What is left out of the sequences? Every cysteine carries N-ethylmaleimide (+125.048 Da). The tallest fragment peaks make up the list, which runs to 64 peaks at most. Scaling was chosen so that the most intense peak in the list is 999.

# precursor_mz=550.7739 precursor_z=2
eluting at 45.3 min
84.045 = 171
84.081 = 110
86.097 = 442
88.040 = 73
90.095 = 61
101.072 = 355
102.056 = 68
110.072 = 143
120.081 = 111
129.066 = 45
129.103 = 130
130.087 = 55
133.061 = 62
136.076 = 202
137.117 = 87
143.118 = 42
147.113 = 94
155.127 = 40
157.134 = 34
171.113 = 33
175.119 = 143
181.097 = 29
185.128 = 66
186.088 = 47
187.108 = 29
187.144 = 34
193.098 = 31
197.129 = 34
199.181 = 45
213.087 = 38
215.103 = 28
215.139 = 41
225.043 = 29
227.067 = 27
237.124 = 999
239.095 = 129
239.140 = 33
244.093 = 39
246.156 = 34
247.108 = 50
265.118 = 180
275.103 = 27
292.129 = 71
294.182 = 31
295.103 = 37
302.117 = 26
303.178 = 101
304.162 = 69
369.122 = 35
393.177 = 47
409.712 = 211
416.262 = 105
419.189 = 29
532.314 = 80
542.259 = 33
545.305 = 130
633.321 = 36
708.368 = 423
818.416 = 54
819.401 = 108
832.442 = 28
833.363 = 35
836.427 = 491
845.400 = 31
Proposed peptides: {"TYQYEIQR": "99%"}
Modifications: none
Calculated mass: 1099.5298 Da
Explained intensity: 66%
Precursor neutral mass: 1099.533 Da
Residues whose order the peaks leave open: T1-Y2
Fragment assignments:
84.045 = 171 = imm(E-H2O)
84.081 = 110 = unassigned
86.097 = 442 = imm(L/I)
88.040 = 73 = unassigned
90.095 = 61 = unassigned
101.072 = 355 = imm(Q)
102.056 = 68 = imm(E)
110.072 = 143 = unassigned
120.081 = 111 = unassigned
129.066 = 45 = unassigned
129.103 = 130 = unassigned
130.087 = 55 = unassigned
133.061 = 62 = unassigned
136.076 = 202 = imm(Y)
137.117 = 87 = unassigned
143.118 = 42 = unassigned
147.113 = 94 = unassigned
155.127 = 40 = unassigned
157.134 = 34 = unassigned
171.113 = 33 = unassigned
175.119 = 143 = y1
181.097 = 29 = unassigned
185.128 = 66 = unassigned
186.088 = 47 = unassigned
187.108 = 29 = unassigned
187.144 = 34 = unassigned
193.098 = 31 = unassigned
197.129 = 34 = unassigned
199.181 = 45 = unassigned
213.087 = 38 = unassigned
215.103 = 28 = unassigned
215.139 = 41 = unassigned
225.043 = 29 = unassigned
227.067 = 27 = unassigned
237.124 = 999 = a2
239.095 = 129 = unassigned
239.140 = 33 = unassigned
244.093 = 39 = unassigned
246.156 = 34 = unassigned
247.108 = 50 = b2-H2O
265.118 = 180 = b2
275.103 = 27 = unassigned
292.129 = 71 = int(YQ)
294.182 = 31 = unassigned
295.103 = 37 = unassigned
302.117 = 26 = unassigned
303.178 = 101 = y2
304.162 = 69 = unassigned
369.122 = 35 = unassigned
393.177 = 47 = b3
409.712 = 211 = y6-H2O^2
416.262 = 105 = y3
419.189 = 29 = unassigned
532.314 = 80 = unassigned
542.259 = 33 = precursor-NH3^2
545.305 = 130 = y4
633.321 = 36 = unassigned
708.368 = 423 = y5
818.416 = 54 = y6-H2O
819.401 = 108 = y6-NH3
832.442 = 28 = unassigned
833.363 = 35 = unassigned
836.427 = 491 = y6
845.400 = 31 = unassigned

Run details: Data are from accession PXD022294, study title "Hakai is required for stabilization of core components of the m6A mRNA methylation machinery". Source organism: Drosophila melanogaster. The study asks how the E3 ubiquitin ligase Hakai contributes to the m6A mRNA methyltransferase complex in Drosophila S2R+ cells. Proteome analyses compared Hakai-depleted cells with lacZ dsRNA control cells using SILAC forward and reverse label swaps, and label-free proteomes were acquired for control knockdowns. Sample conditions: strain: S2R+; material: cells; silac mix: Hakai knockdown (heavy) vs lacZ control knockdown (light), forward. Protease used: trypsin. Tandem mass spectra were obtained on Q Exactive Plus by means of HCD fragmentation.